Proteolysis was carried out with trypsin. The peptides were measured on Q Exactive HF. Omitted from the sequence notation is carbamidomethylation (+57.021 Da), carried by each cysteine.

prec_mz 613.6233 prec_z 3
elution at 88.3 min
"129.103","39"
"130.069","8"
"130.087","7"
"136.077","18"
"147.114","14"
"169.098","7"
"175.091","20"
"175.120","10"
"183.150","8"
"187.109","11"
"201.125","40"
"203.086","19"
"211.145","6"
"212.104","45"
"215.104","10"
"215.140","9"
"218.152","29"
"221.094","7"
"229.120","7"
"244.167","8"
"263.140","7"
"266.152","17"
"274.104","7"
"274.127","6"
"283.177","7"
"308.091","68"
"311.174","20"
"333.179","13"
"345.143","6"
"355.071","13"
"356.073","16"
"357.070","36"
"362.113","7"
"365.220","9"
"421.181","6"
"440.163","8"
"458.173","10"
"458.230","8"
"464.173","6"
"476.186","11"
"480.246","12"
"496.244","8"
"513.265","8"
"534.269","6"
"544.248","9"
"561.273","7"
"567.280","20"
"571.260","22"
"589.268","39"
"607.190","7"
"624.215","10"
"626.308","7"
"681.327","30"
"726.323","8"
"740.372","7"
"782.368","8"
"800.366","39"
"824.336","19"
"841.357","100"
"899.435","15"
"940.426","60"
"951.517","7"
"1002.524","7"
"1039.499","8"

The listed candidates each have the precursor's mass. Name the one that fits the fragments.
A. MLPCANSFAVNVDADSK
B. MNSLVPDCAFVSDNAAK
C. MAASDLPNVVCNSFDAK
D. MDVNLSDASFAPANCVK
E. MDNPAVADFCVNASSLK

Candidate C.

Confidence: 99%
Peak annotations:
- y1, 147.114
- y2, 218.152
- y3, 333.179
- y4, 480.246
- y5, 567.280
- y6, 681.327
- y7, 841.357
- y7 2+, 421.181
- y8, 940.426
- y9, 1039.499
- b2, 203.086
- b3, 274.127
- b5, 476.186
- b6, 589.268
- b8, 800.366
- b9, 899.435
- y1-H2O, 129.103
- y1-NH3, 130.087
- y2-NH3, 201.125
- y7-NH3, 824.336
- b5-H2O, 458.173
- b6-H2O, 571.260
- a2, 175.091
- a6, 561.273
- internal LP-CO, 183.150
- internal LP, 211.145
- internal PN, 212.104
- internal DL, 229.120
- internal ASD, 274.104
- internal PNV, 311.174
- internal AASD, 345.143
- internal CNS, 362.113